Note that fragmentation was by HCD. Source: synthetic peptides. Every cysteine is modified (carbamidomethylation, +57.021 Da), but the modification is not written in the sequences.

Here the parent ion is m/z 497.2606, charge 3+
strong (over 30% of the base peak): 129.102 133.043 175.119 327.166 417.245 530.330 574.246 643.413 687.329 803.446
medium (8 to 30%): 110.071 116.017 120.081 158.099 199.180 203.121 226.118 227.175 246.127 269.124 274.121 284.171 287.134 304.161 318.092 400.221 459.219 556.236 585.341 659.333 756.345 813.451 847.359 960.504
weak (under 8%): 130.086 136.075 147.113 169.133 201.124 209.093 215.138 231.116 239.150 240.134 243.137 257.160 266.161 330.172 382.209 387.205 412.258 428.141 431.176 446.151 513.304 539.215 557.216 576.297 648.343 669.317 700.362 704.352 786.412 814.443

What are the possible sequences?
KQSDDICLLLER
ID confidence: 99%
Not ruled out: none

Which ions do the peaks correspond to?
120.081 is b2-H2O++; 133.043 is immonium C(cam); 175.119 is y1; 199.180 is internal-LL-CO; 227.175 is internal-LL; 239.150 is b2-H2O; 240.134 is b2-NH3; 246.127 is internal-IC-CO; 257.160 is b2; 274.121 is internal-IC; 287.134 is y2-NH3; 304.161 is y2; 318.092 is internal-SDD; 327.166 is b3-NH3; 387.205 is internal-ICL; 400.221 is y3-NH3; 417.245 is y3; 431.176 is internal-SDDI; 446.151 is internal-QSDD; 459.219 is b4; 513.304 is y4-NH3; 530.330 is y4; 556.236 is b5-H2O; 557.216 is b5-NH3; 574.246 is b5; 643.413 is y5; 659.333 is a6; 669.317 is b6-H2O; 687.329 is b6; 786.412 is y6-NH3; 803.446 is y6; 847.359 is b7

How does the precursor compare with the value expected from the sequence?
The deviation from the calculated m/z of 497.2608 is -0.4 ppm.

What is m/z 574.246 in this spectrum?
Peak at m/z 574.246, assigned b5: the first 5 residues (KQSDD), charge 1+.

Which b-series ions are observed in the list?
b2, b4, b5, b6 and b7.